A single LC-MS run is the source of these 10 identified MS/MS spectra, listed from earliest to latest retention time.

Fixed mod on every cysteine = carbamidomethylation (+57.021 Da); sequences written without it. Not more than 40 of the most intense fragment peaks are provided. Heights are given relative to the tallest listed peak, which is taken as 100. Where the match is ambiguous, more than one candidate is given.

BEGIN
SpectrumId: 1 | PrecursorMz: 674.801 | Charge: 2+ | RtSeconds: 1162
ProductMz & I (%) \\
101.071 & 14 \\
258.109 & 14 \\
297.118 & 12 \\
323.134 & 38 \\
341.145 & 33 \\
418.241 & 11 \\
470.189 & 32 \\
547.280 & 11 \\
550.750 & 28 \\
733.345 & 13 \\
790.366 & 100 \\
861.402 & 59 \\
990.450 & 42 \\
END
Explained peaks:
mz,ion
418.241,y4
547.280,y5
733.345,y7
790.366,y8
861.402,y9
990.450,y10
550.750,y11-18^2
341.145,b3-18
470.189,b4-18
258.109,internal QE
101.071,imm. Q
Plausible peptides:
1. ETQEAGGEETAAR, 0.99
Modifications: none; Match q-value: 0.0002; From protein: Uncharacterized protein (BN1205_011110, B9QIB9); Measured neutral mass: 1347.587 Da; Residues the ladder does not order: E1-Q3, G7-E8, T10-R13

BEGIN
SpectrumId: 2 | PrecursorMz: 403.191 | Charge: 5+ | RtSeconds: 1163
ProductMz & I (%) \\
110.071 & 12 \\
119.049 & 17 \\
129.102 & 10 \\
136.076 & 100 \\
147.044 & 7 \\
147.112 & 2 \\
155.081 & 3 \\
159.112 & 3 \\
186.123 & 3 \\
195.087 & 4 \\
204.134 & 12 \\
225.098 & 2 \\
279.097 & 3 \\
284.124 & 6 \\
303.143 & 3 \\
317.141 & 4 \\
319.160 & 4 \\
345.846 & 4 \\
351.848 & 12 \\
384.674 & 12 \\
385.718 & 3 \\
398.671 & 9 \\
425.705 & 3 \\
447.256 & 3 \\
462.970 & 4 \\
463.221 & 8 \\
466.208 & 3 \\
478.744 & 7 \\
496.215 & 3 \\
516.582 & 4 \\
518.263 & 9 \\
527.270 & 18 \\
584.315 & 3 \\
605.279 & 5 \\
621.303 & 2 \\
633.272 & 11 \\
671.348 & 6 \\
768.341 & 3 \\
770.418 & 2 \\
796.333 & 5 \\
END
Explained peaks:
mz,ion
147.112,y1
204.134,y2
319.160,y3
447.256,y4
584.315,y5
671.348,y6
770.418,y7
478.744,y9^2
527.270,y10^2
351.848,y10^3
516.582,y14^3
279.097,b2
796.333,b7
398.671,b7^2
129.102,y1-18
186.123,y2-18
518.263,y10-18^2
768.341,a7
155.081,internal PG
195.087,internal HG
225.098,internal SH
284.124,internal PGE
110.071,imm. H
136.076,imm. Y
Plausible peptides:
1. YDSVHGHYPGEVSHKDGK, 0.99
Modifications: none; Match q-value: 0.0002; Measured neutral mass: 2010.919 Da; Residues the ladder does not order: Y1-D2, S3-V4, H5-H7, G10-E11

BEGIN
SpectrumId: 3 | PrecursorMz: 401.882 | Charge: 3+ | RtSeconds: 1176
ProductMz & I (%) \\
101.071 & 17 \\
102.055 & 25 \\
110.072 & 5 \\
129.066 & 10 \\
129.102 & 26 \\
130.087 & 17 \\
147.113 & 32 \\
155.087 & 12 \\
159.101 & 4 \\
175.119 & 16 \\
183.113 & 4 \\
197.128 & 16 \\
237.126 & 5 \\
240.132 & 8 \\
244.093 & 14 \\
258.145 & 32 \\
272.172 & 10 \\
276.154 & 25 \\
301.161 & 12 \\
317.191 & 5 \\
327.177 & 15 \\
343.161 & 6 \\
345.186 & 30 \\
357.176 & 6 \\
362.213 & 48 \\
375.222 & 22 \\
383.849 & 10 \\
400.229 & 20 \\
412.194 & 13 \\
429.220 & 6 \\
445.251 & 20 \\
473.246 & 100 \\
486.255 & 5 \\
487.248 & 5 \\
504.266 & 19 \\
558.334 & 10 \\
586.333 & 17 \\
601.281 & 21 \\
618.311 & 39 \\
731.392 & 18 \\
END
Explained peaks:
mz,ion
147.113,y1
276.154,y2
375.222,y3
504.266,y4
618.311,y5
731.392,y6
345.186,b3
473.246,b4
237.126,b4^2
586.333,b5
129.102,y1-18
130.087,y1-17
258.145,y2-18
486.255,y4-18
601.281,y5-17
327.177,b3-18
317.191,a3
445.251,a4
558.334,a5
244.093,internal NE
343.161,internal NEV
357.176,internal LNE
101.071,imm. Q
102.055,imm. E
Plausible peptides:
1. RSTQLNEVEK, 0.99
Modifications: none; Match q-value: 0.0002; From protein: Putative transmembrane protein (BN1205_095330, B6K8J1); Measured neutral mass: 1202.624 Da; Residues the ladder does not order: R1-T3

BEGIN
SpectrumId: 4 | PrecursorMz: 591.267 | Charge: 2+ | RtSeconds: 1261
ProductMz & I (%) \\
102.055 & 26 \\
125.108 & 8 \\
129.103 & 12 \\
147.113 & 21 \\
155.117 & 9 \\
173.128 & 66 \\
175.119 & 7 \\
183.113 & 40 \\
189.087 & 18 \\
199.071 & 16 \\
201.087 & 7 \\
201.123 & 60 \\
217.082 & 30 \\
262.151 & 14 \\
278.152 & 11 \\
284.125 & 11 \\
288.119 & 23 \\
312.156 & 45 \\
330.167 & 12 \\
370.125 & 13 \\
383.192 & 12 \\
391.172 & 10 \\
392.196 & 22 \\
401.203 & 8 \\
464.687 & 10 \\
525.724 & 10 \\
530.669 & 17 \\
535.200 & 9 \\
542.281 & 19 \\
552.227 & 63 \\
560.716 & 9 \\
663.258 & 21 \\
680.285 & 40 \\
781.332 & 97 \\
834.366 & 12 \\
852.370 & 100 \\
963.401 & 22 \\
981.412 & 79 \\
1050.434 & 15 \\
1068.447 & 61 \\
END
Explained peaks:
mz,ion
147.113,y1
278.152,y2
392.196,y3
552.227,y4
680.285,y5
781.332,y6
391.172,y6^2
852.370,y7
981.412,y8
1068.447,y9
201.123,b2
330.167,b3
401.203,b4
129.103,y1-18
535.200,y4-17
663.258,y5-17
834.366,y7-18
963.401,y8-18
1050.434,y9-18
525.724,y9-18^2
183.113,b2-18
312.156,b3-18
383.192,b4-18
173.128,a2
189.087,internal SE-28
199.071,internal SE-18
201.087,internal EA
217.082,internal SE
288.119,internal SEA
102.055,imm. E
Plausible peptides:
1. LSEATQCNMK, 0.99
Modifications: only the fixed ones; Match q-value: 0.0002; Measured neutral mass: 1180.519 Da; Residues the ladder does not order: none

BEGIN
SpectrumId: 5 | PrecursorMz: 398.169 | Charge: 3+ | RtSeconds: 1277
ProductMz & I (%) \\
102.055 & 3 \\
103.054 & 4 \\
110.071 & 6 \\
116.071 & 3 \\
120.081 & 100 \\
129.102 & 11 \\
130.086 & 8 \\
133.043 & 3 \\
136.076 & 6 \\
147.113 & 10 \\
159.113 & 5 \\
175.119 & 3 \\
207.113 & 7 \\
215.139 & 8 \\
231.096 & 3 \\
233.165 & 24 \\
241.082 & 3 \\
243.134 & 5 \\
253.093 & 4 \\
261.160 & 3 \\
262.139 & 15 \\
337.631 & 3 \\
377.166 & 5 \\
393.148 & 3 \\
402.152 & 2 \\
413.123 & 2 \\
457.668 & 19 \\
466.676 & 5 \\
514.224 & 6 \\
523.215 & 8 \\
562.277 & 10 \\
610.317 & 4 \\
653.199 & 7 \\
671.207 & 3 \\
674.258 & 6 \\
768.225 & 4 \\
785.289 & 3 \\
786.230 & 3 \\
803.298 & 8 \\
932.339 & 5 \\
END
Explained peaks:
mz,ion
147.113,y1
262.139,y2
377.166,y3
514.224,y4
674.258,y5
337.631,y5^2
803.298,y6
402.152,y6^2
932.339,y7
466.676,y7^2
523.215,y8^2
261.160,b2
129.102,y1-18
130.086,y1-17
785.289,y6-18
393.148,y6-18^2
457.668,y7-18^2
233.165,a2
215.139,internal LE-28
243.134,internal LE
253.093,internal HD
413.123,internal CHD
102.055,imm. E
110.071,imm. H
120.081,imm. F
133.043,imm. C(cam)
Plausible peptides:
1. FLEECHDDK, 0.99
Modifications: only the fixed ones; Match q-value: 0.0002; From protein: fructose-bisphosphatase (BN1205_004290, A0A0F7VES8); Measured neutral mass: 1191.485 Da; Residues the ladder does not order: none

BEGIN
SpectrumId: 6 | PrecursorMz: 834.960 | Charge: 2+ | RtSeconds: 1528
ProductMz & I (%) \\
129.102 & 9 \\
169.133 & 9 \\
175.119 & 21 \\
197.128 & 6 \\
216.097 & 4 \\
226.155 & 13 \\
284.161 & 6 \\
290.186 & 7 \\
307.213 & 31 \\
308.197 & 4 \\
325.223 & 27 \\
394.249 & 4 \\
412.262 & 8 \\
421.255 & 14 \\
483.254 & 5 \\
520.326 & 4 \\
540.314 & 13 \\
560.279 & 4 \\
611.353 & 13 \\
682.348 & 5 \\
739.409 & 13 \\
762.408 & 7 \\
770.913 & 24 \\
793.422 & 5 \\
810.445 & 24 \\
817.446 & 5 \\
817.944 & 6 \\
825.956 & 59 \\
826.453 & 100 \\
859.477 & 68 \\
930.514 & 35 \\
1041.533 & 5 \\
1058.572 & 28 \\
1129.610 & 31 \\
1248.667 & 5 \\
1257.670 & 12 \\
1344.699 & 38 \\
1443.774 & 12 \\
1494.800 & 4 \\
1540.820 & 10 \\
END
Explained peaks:
mz,ion
175.119,y1
421.255,y3
520.326,y4
859.477,y7
930.514,y8
1058.572,y9
1129.610,y10
1257.670,y11
1344.699,y12
1443.774,y13
1540.820,y14
770.913,y14^2
226.155,b2
325.223,b3
540.314,b5
611.353,b6
739.409,b7
810.445,b8
1248.667,b12
1494.800,b14
762.408,y14-17^2
307.213,b3-18
308.197,b3-17
394.249,b4-18
793.422,b8-17
825.956,parent-18^2
826.453,parent-17^2
169.133,internal PV-28
197.128,internal PV
216.097,internal SQ
284.161,internal PVS
483.254,internal PVSQA
Plausible peptides:
1. KPVSQAQAPQNVFVR, 0.99
Modifications: none; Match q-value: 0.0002; Measured neutral mass: 1667.905 Da; Residues the ladder does not order: P9-N11, F13-V14

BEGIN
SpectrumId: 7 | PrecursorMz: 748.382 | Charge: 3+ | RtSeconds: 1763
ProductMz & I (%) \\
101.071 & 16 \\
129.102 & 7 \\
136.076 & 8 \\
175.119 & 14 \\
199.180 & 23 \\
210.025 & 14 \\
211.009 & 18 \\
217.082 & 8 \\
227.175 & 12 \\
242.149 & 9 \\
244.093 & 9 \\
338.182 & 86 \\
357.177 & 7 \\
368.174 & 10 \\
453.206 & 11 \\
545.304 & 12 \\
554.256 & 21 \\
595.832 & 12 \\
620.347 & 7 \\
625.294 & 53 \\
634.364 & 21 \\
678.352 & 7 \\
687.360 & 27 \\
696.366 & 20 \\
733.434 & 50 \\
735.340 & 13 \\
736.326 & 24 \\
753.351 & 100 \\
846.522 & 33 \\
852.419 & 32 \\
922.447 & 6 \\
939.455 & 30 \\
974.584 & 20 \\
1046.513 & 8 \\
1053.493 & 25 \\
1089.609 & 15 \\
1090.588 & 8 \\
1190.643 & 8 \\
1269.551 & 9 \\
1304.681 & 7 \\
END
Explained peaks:
mz,ion
175.119,y1
338.182,y2
453.206,y3
554.256,y4
625.294,y5
753.351,y6
852.419,y7
939.455,y8
1053.493,y9
227.175,b2
634.364,b6
733.434,b7
846.522,b8
974.584,b9
1089.609,b10
545.304,b10^2
1190.643,b11
595.832,b11^2
1304.681,b12
696.366,b13^2
735.340,y6-18
736.326,y6-17
368.174,y6-18^2
687.360,b13-18^2
199.180,a2
217.082,internal DT
242.149,internal LQ
244.093,internal QD
357.177,internal LQD
101.071,imm. Q
136.076,imm. Y
Plausible peptides:
1. LLQAHAVLQDTNSVQATDYR, 0.99
Modifications: none; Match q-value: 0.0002; From protein: Uncharacterized protein (BN1205_062110, V4YRJ7); Measured neutral mass: 2242.124 Da; Residues the ladder does not order: Q3-A6

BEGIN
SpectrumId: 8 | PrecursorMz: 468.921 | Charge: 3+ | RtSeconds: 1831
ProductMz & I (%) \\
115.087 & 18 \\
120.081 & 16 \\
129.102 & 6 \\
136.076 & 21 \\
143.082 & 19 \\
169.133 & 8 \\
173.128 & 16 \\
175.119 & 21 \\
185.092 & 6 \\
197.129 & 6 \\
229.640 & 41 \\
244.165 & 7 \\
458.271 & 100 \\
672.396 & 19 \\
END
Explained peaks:
mz,ion
175.119,y1
458.271,y4
229.640,y4^2
143.082,b2
115.087,a2
169.133,internal PV-28
185.092,internal SP
197.129,internal PV
136.076,imm. Y
Plausible peptides:
1. AASPTAYATLPVSR, 0.90
Modifications: none; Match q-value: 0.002; From protein: High molecularmass nuclear antigen, putative (BN1205_025250, B9Q5E6); Measured neutral mass: 1403.741 Da; Residues the ladder does not order: S3-L10, P11-S13

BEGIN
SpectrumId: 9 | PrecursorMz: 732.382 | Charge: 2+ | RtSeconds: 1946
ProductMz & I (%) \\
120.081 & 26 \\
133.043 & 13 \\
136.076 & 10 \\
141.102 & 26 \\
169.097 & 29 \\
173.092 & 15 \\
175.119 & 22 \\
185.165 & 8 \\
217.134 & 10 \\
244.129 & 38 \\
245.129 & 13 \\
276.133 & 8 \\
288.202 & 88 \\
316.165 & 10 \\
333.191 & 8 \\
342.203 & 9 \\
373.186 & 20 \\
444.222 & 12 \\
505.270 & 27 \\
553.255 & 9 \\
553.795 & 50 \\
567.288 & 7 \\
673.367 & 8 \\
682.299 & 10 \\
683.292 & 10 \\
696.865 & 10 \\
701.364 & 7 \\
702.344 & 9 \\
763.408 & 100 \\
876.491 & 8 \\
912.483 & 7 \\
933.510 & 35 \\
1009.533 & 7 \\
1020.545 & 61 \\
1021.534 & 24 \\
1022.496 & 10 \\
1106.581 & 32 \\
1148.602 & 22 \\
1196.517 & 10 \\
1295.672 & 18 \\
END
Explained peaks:
mz,ion
175.119,y1
567.288,y4
763.408,y6
876.491,y7
933.510,y8
1020.545,y9
1148.602,y10
1295.672,y11
696.865,y12^2
169.097,b2
316.165,b3
444.222,b4
701.364,b7
141.102,a2
673.367,a7
217.134,internal PF-28
245.129,internal PF
276.133,internal FQ
373.186,internal PFQ
120.081,imm. F
136.076,imm. Y
Plausible peptides:
1. APFQSGLPVYQTR, 0.99
Modifications: none; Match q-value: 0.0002; From protein: Uncharacterized protein (BN1205_011120, B9QIC0); Measured neutral mass: 1462.749 Da; Residues the ladder does not order: P8-V9, Y10-T12

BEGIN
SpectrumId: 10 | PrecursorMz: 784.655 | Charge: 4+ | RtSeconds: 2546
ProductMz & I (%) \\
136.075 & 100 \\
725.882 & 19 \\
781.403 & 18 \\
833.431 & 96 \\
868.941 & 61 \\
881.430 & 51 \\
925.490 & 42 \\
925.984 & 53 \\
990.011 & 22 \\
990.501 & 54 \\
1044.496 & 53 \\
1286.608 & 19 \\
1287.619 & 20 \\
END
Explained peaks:
mz,ion
725.882,y12^2
833.431,y14^2
868.941,y15^2
925.490,y16^2
990.011,y17^2
881.430,b7
1044.496,b8
1286.608,b10
781.403,y13-17^2
136.075,imm. Y
925.984,y16^2 iso1
1287.619,b10 iso1
Plausible peptides:
1. KPYTLDYYLELASQLVATHCHILCVK, 0.90
Modifications: only the fixed ones; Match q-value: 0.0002; From protein: pyruvate carboxylase (BN1205_032410, V4YQK1); Measured neutral mass: 3134.591 Da; Residues the ladder does not order: K1-Y7, S13-Q14, L15-K26

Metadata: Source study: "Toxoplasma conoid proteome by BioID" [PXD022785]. Source species: Toxoplasma gondii RH. The study sought to identify conoid-associated proteins in Toxoplasma gondii tachyzoites by proximity biotinylation (BioID). Three apical bait proteins (SAS6L, RNG2, MORN3) were fused to the biotin ligase BirA*, and streptavidin-enriched proteins were compared with those from the untagged parental line by label-free spectral counting. Sample conditions: strain: RH Δku80 TATi; material: tachyzoites; treatment: biotin; dose: 150 µM; time: 24 h; medium: ED1 medium in human foreskin fibroblasts; extract: streptavidin pulldown. The protein sample was treated with trypsin for digestion. Instrument used: Q Exactive.